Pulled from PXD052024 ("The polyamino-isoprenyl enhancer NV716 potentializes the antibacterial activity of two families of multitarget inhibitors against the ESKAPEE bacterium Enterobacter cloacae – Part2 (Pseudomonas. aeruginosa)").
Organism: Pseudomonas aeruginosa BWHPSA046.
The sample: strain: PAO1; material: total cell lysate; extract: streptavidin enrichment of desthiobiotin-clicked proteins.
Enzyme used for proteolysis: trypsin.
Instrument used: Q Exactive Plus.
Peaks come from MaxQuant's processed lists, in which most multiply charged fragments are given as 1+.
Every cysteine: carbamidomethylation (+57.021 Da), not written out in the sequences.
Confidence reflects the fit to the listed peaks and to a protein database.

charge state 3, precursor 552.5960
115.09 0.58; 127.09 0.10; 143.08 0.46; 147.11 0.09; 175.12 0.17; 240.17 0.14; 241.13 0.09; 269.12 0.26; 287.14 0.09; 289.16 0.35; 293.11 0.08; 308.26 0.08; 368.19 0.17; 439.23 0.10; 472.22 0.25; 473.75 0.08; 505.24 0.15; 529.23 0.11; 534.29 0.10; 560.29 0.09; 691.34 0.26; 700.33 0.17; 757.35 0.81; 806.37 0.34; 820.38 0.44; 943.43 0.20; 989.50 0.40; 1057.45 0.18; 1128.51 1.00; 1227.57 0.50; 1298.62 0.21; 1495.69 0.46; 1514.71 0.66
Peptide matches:
1. AAGGTAVANHDSVTDGGR (99%)
Calculated monoisotopic mass: 1654.7659 Da
Precursor mass error: +0.1 ppm
Bonds covered: 12 of 17
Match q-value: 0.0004
Observed mass: 1654.766 Da
Identified fragments: a_2 (115.09); b_2 (143.08); y_1 (175.12); y_3 (289.16); y_9²⁺ (472.22); y_5 (505.24); y_10²⁺ (529.23); y_7 (691.34); y_14²⁺ (700.33); y_16²⁺ (757.35); y_8 (806.37); y_9 (943.43); y_10 (1057.45); y_11 (1128.51); y_12 (1227.57); y_13 (1298.62); y_16-H2O (1495.69)